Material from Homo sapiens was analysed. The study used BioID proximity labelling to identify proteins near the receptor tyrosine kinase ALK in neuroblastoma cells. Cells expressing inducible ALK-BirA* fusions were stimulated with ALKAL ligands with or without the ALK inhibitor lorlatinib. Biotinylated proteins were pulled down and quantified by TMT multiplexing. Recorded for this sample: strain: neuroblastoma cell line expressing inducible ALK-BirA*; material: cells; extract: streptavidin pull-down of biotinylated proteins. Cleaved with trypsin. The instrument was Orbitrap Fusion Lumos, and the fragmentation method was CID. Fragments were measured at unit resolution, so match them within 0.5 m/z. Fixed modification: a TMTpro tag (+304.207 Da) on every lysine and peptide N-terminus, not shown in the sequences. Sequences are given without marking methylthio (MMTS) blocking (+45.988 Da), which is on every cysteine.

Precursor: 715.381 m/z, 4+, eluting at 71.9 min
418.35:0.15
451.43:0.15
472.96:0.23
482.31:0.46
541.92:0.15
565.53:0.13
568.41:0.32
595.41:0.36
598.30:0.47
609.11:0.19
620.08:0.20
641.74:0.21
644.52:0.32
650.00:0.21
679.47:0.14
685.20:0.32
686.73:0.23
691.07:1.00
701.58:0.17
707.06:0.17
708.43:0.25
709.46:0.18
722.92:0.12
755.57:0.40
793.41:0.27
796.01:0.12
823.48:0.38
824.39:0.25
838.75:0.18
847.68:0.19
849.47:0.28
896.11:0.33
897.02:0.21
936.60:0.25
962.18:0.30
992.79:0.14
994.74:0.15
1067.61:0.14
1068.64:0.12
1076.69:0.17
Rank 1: ETRPRPSQPSS[Phospho]LAMLDLLHVAR 40%; ETRPRPS[Phospho]QPSSLAMLDLLHVAR 25%; ETRPRPSQPS[Phospho]SLAMLDLLHVAR 20%
Organism: Homo sapiens
Assigned peaks for the leading candidate:
691.07,p-H3PO4++++
598.30,b(13)+++
482.31,y(4)
755.57,b(11)-H3PO4++ or b(17)+++
823.48,y(7)
595.41,y(5)
685.20,b(16)-H3PO4+++ or y(18)-H2O+++
962.18,b(14)++
936.60,y(8)
824.39,y(7) isotope
708.43,y(6)
472.96,b(5)++
847.68,b(13)-H3PO4++
1067.61,y(9)
1068.64,y(9) isotope